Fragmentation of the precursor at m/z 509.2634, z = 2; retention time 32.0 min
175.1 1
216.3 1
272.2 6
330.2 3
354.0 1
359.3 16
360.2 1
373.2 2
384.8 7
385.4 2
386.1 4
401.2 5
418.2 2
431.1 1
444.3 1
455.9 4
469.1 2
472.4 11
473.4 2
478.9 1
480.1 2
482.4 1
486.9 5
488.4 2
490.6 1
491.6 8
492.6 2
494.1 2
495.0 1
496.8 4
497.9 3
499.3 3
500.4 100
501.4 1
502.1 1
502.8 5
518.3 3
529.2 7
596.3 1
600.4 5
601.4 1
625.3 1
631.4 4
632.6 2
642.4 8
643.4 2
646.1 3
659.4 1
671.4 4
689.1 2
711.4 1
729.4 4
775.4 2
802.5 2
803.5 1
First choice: QSMAQLSPR
Assignment confidence: very high, 99%
PTMs: none | Formula: C41H72N14O14S | Precursor error: +4.8 ppm | Matched intensity: 70% | Backbone bonds with an ion: 6 of 8 | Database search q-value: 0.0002 | Organism: Acidithiobacillus caldus
Fragment annotation: 272.2 y2, 330.2 b3-17, 359.3 y3, 360.2 y3 isotope, 401.2 b4-17, 418.2 b4, 472.4 y4, 473.4 y4 isotope, 500.4 parent-18^2, 518.3 a5, 529.2 b5-17, 600.4 y5, 601.4 y5 isotope, 631.4 a6, 642.4 b6-17, 643.4 b6-17 isotope, 671.4 y6, 729.4 b7-17, 802.5 y7, 803.5 y7 isotope

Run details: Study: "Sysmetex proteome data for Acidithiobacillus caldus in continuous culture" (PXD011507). Organism of origin: Acidithiobacillus caldus. Experimental condition: strain: DSM 8584; genome: GCF_000175575.2; setting: axenic continuous culture, 38 °C; medium: Mackintosh basal salt medium with 5 mM potassium tetrathionate, pH 2.0. Digestion: trypsin. The spectra come from LTQ Orbitrap Elite, and fragmentation was by CID. Fragment tolerance: 0.5 m/z.